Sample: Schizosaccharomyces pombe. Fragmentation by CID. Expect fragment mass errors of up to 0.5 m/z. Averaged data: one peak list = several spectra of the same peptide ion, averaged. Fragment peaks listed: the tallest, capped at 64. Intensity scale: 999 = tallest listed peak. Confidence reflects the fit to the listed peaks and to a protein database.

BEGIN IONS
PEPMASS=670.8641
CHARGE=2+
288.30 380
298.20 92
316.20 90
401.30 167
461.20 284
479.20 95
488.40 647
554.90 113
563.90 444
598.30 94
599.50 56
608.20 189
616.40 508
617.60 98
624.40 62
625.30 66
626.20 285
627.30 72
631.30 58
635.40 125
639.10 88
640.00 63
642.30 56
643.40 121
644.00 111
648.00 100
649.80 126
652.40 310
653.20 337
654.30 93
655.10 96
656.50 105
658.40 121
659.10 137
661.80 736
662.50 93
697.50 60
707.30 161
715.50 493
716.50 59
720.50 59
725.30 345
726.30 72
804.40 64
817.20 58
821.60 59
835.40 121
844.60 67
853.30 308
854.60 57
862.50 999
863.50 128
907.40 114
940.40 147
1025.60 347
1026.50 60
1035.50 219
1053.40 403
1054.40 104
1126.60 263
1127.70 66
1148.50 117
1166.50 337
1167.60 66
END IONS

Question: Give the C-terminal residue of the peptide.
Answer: Arginine, R.

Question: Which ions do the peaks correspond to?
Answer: 288.30: y2; 298.20: b3-H2O; 316.20: b3; 401.30: y3; 461.20: b4-H2O; 479.20: b4; 488.40: y4; 563.90: y9^2; 598.30: y5-H2O or a5; 608.20: b5-H2O; 616.40: y5; 617.60: y5+i; 626.20: b5; 627.30: b5+i; 661.80: precursor-H2O^2; 697.50: y6-H2O; 707.30: b6-H2O; 715.50: y6; 716.50: y6+i; 725.30: b6; 726.30: b6+i; 835.40: b7-H2O; 844.60: y7-H2O; 853.30: b7; 862.50: y7; 863.50: y7+i; 940.40: b8; 1025.60: y8; 1026.50: y8+i; 1035.50: b9-H2O; 1053.40: b9; 1054.40: b9+i; 1126.60: y9; 1127.70: y9+i; 1148.50: b10-H2O; 1166.50: b10; 1167.60: b10+i

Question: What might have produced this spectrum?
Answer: DVTYFVQSLLR
P(correct): 99%

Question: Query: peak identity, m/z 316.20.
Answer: The signal at m/z 316.20 corresponds to b3, namely the first 3 residues (DVT), charge 1+.

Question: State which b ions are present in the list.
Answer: b3, b4, b5, b6, b7, b8, b9 and b10.

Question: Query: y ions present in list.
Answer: y2, y3, y4, y5, y6, y7, y8 and y9.

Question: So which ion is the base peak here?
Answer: m/z 862.50 = y7; the last 7 residues (FVQSLLR), charge 1+.